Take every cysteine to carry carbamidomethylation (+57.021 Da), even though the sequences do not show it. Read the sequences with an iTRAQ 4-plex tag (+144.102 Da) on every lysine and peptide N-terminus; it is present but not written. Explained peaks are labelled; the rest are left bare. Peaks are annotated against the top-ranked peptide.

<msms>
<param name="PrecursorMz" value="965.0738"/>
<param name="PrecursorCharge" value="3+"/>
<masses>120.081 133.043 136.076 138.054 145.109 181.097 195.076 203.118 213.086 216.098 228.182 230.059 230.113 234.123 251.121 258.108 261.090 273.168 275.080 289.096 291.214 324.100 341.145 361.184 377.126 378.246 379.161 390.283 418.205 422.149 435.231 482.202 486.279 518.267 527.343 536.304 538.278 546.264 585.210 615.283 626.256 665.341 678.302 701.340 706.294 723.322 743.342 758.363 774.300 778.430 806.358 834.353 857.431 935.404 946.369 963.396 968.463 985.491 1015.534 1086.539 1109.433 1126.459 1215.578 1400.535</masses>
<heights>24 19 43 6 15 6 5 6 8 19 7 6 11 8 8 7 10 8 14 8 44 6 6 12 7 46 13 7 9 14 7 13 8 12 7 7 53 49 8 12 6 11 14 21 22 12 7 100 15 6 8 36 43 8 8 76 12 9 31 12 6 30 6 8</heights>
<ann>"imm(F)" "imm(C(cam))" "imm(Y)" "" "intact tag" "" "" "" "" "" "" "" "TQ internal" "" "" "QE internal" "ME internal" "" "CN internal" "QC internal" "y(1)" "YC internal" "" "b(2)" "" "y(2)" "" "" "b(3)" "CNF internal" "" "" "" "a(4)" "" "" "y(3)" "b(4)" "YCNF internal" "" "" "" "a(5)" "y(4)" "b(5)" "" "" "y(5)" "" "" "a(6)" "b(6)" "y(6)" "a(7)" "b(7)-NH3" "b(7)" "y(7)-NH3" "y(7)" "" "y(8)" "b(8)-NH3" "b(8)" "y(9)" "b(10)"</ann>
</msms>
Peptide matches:
- SEGQCQEYCNFMETQVGYCSK, 0.99
PTMs: only the fixed ones | Theoretical neutral mass: 2892.2067 Da | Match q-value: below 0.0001 | Protein: Sperm-associated antigen 11B (Spag11b, Q3UW43) | Protein's organism: Mus musculus | Measured neutral mass: 2892.200 Da

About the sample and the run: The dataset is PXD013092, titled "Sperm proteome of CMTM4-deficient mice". This one is from Mus musculus. Sample details: material: sperm; itraq mix: Cmtm4 knockout and wild type. The enzyme used for digestion was trypsin. Analysis was carried out on Q Exactive.